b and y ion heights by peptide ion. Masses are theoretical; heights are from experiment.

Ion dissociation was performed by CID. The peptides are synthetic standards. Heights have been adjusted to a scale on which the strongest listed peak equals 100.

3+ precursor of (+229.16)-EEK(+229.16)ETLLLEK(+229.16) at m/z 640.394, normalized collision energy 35
359.213	7	b_1
376.276	31	y_1
423.260	8	b_3(2+)
487.782	39	b_4(2+)
488.255	18	b_2
505.318	47	y_2
538.305	56	b_5(2+)
594.847	100	b_6(2+)
618.402	62	y_3
651.389	52	b_7(2+)
707.932	61	b_8(2+)
716.463	20	y_8(2+)
731.486	35	y_4
772.453	43	b_9(2+)
780.984	18	y_9(2+)
844.570	12	y_5
845.513	31	b_3
945.618	14	y_6
1074.661	4	y_7
1075.604	2	b_5
1188.688	1	b_6
1301.772	2	b_7
1414.856	2	b_8

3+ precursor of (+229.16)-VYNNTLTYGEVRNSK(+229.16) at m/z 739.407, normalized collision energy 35
329.239	24	b_1
367.230	2	y_4(2+)
376.276	15	y_1
416.764	100	y_5(2+)
463.308	14	y_2
492.302	15	b_2
509.796	18	y_7(2+)
577.351	30	y_3
591.327	8	y_8(2+)
606.345	15	b_3
641.851	15	y_9(2+)
698.393	25	y_10(2+)
720.388	20	b_4
748.917	6	y_11(2+)
805.939	20	y_12(2+)
820.436	18	b_12(2+)
821.435	22	b_5
832.520	8	y_5
862.960	37	y_13(2+)
877.457	6	b_13(2+)
920.973	7	b_14(2+)
934.520	17	b_6
944.492	77	y_14(2+)
961.563	3	y_6
1018.584	11	y_7
1035.567	16	b_7
1181.648	6	y_8
1198.631	5	b_8
1255.652	2	b_9
1282.695	7	y_9
1384.695	25	b_10
1395.779	1	y_10

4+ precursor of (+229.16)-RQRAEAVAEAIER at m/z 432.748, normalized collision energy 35
175.119	8	y_1
209.126	3	y_3(2+)
244.645	4	y_4(2+)
290.842	11	b_5(3+)
304.162	23	y_2
314.521	14	b_6(3+)
344.685	2	y_6(2+)
347.544	27	b_7(3+)
371.238	59	b_4(2+)
405.554	16	y_11(3+)
414.237	100	b_9(3+)
417.246	30	y_3
435.759	1	b_5(2+)
437.916	3	b_10(3+)
471.278	12	b_6(2+)
475.611	1	b_11(3+)
488.283	40	y_4
518.625	4	b_12(3+)
520.812	44	b_7(2+)
556.330	50	b_8(2+)
617.325	17	y_5
620.852	54	b_9(2+)
656.370	41	b_10(2+)
688.362	7	y_6
712.912	3	b_11(2+)

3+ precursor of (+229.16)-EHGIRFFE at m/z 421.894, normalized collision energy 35
148.060	7	y_1
248.639	26	b_2(2+)
277.150	7	b_3(2+)
295.129	3	y_2
333.692	4	b_4(2+)
359.213	14	b_1
384.706	100	y_6(2+)
411.743	44	b_5(2+)
453.235	2	y_7(2+)
485.277	13	b_6(2+)
496.272	16	b_2
553.293	5	b_3
558.811	72	b_7(2+)
598.298	9	y_4
666.377	3	b_4
711.382	3	y_5
768.404	13	y_6

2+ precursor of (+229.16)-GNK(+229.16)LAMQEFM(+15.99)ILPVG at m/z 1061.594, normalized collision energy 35
665.881	2	b_8(2+)
739.416	4	b_9(2+)
758.492	1	b_3
812.933	20	b_10(2+)
869.475	25	b_11(2+)
926.017	100	b_12(2+)
942.614	3	b_5
974.544	2	b_13(2+)
1024.078	9	b_14(2+)
1330.755	1	b_8
1737.943	1	b_11
1851.027	2	b_12

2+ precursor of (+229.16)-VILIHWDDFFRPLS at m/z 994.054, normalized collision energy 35
316.187	1	y_3
329.239	21	b_1
441.229	5	y_7(2+)
442.323	44	b_2
472.288	4	y_4
555.407	79	b_3
611.345	10	b_8(2+)
619.356	5	y_5
660.312	3	y_10(2+)
668.491	67	b_4
684.879	5	b_9(2+)
716.854	1	y_11(2+)
758.414	11	b_10(2+)
766.425	100	y_6
773.396	1	y_12(2+)
805.550	44	b_5
829.938	7	y_13(2+)
836.464	78	b_11(2+)
881.452	71	y_7
884.990	12	b_12(2+)
941.532	63	b_13(2+)
996.479	1	y_8
1106.656	47	b_7
1182.558	52	y_9
1221.683	63	b_8
1319.617	89	y_10
1368.751	4	b_9
1432.701	36	y_11
1515.820	7	b_10
1545.785	27	y_12
1658.869	26	y_13
1671.921	1	b_11

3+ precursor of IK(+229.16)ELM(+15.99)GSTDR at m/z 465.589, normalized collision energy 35
175.119	11	y_1
236.178	4	b_2(2+)
290.146	3	y_2
300.700	18	b_3(2+)
341.645	32	y_6(2+)
357.242	39	b_4(2+)
391.194	11	y_3
398.187	65	y_7(2+)
430.759	51	b_5(2+)
459.270	86	b_6(2+)
471.349	28	b_2
478.226	13	y_4
502.786	7	b_7(2+)
535.247	100	y_5
553.310	6	b_8(2+)
600.392	83	b_3
610.823	8	b_9(2+)
641.337	11	y_9(2+)
682.282	97	y_6
713.476	17	b_4
795.367	4	y_7

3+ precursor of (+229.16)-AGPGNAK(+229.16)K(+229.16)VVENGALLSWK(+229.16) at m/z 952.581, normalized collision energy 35
301.207	8	b_1
358.229	6	b_2
376.276	98	y_1
512.303	2	b_4
527.824	6	b_7(2+)
559.332	6	y_8(2+)
562.355	33	y_2
623.853	2	y_9(2+)
626.346	12	b_5
649.387	60	y_3
673.388	2	y_10(2+)
697.383	10	b_6
706.453	54	b_8(2+)
755.987	77	b_9(2+)
762.471	54	y_4
805.521	69	b_10(2+)
870.043	100	b_11(2+)
875.555	40	y_5
901.551	44	y_12(2+)
927.064	44	b_12(2+)
955.575	6	b_13(2+)
991.094	81	b_14(2+)
1003.614	33	y_7
1047.635	88	b_15(2+)
1054.641	12	b_7
1080.180	15	y_13(2+)
1104.178	50	b_16(2+)
1115.698	19	y_14(2+)
1117.657	44	y_8
1147.694	46	b_17(2+)
1172.720	15	y_15(2+)
1201.230	21	y_16(2+)
1240.733	27	b_18(2+)
1246.699	35	y_9
1249.757	44	y_17(2+)
1278.267	29	y_18(2+)
1345.768	25	y_10
1411.899	2	b_8
1444.836	10	y_11
1510.967	6	b_9
1610.036	4	b_10
1739.078	2	b_11